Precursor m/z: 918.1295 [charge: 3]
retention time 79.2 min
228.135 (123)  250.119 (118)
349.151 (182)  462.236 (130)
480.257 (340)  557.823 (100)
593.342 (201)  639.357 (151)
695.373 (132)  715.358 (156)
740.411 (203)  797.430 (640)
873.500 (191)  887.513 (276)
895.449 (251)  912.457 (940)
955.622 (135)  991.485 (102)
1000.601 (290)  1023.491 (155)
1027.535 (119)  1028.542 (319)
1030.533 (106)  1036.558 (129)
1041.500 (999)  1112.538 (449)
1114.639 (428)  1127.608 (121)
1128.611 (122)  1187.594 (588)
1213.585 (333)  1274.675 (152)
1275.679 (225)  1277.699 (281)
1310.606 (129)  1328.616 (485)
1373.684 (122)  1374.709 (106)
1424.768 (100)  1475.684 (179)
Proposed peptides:
* AGLPLHQGLLNYFDTAEN[Deamidated]GFISAFR, probability 99%
Theoretical neutral mass: 2751.3657 Da | Mass error: +0.4 ppm | Bond coverage: 13 of 24 | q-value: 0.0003
Assigned peaks:
y4 480.257
y5 593.342
y6 740.411
y7 797.430
y8 912.457
y9 1041.500
y10 1112.538
y11 1213.585
y12 1328.616
y13 1475.684
b9 887.513
b10 1000.601
b11 1114.639
b11^2+ 557.823
b12 1277.699
b12^2+ 639.357
b13 1424.768
y9-18 1023.491
y12-18 1310.606
internal LN 228.135

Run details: Taxonomy: Maribacter sp. MAR_2009_72. Cells pelleted, bead-beating lysis, short SDS-PAGE run, in-gel trypsin digestion, C18 desalting; EASY-nLC 1200 with self-packed C18 column, 85 min gradient, Q Exactive HF data-dependent top 15 acquisition, label-free quantification. The sample: strain: MAR_2009_72 (DSM 29384); material: cells; medium: HaHa_100V with 0.3 g/L casamino acids; treatment: galactose; dose: 2 g/L; time: harvest at OD600 0.25. The proteins underwent trypsin digestion. Instrument = Q Exactive HF; fragmentation = HCD.